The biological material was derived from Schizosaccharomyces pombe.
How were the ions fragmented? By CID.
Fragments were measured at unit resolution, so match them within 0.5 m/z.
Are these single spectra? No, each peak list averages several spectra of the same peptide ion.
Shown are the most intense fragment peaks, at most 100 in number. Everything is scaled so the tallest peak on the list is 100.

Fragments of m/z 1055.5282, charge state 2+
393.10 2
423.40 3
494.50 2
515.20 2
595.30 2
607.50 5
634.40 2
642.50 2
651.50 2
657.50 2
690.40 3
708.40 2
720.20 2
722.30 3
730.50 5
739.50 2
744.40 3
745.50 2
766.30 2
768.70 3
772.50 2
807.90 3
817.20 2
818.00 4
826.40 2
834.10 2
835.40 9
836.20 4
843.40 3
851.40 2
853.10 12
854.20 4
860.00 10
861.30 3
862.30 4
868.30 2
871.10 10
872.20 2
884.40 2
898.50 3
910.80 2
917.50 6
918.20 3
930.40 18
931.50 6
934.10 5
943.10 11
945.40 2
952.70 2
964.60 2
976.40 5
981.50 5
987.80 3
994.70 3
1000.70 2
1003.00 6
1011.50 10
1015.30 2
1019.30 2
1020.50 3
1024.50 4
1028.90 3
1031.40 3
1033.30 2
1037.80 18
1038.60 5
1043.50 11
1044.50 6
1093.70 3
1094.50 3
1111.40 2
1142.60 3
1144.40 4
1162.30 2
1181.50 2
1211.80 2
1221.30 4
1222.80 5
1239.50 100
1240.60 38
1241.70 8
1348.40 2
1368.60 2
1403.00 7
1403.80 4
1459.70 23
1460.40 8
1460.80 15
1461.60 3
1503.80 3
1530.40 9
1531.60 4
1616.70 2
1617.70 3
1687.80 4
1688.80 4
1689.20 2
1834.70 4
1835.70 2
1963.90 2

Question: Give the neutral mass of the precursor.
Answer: 2109.042 Da, calculated as (m/z − 1.00728) × 2.

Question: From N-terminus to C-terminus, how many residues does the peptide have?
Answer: 19 amino acid residues.

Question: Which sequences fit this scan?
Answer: {"YLDSTAGYPVIGEHLAFEK": "firm, 99%"}

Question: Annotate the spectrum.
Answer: b7-H2O = 690.40, y13 2+ = 730.50, y6 = 744.40, y6 13C = 745.50, b16-H2O 2+ = 835.40, a8 = 843.40, b8-H2O = 853.10, b8-H2O 13C = 854.20, y16 2+ = 860.00, b8 = 871.10, b8 13C = 872.20, y17 2+ = 917.50, y8 = 930.40, y8 13C = 931.50, y9 = 1043.50, y9 13C = 1044.50, y10 = 1142.60, y11 = 1239.50, y11 13C = 1240.60, y13 = 1459.70, b14 = 1503.80, y14 = 1530.40, y14 13C = 1531.60, b15 = 1616.70, b16 = 1687.80, b16 13C = 1688.80, b17 = 1834.70, b17 13C = 1835.70, b18 = 1963.90

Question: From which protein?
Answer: Zinc-type alcohol dehydrogenase-like protein PB24D3.08c (SPAPB24D3.08c, Q9C0Y6), residues 12 to 30.